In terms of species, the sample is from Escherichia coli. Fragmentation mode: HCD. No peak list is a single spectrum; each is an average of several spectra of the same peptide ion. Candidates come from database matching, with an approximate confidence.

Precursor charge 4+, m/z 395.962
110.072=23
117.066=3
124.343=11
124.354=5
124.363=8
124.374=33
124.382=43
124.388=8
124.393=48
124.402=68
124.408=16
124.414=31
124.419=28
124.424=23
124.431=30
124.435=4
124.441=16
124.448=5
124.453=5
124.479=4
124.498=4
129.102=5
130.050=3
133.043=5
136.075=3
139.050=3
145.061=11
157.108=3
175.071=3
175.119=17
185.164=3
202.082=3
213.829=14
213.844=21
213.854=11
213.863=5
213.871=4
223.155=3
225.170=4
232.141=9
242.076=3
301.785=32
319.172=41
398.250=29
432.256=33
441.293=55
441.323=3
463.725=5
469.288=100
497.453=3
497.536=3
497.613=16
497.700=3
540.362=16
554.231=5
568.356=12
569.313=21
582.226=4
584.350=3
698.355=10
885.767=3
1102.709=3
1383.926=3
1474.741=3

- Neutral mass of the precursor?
  Result 1579.819 Da; calc: (m/z − 1.00728) × 4.

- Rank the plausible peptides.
  - RIAGAVSGGNEHISGR (99%)

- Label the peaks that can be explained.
  110.072 -> imm(H); 157.108 -> y1-H2O; 175.119 -> y1; 202.082 -> internal SGG; 232.141 -> y2; 319.172 -> y3; 398.250 -> b4; 432.256 -> y4; 441.293 -> a5; 463.725 -> y9²⁺; 469.288 -> b5; 540.362 -> a6; 568.356 -> b6; 569.313 -> y5; 698.355 -> y6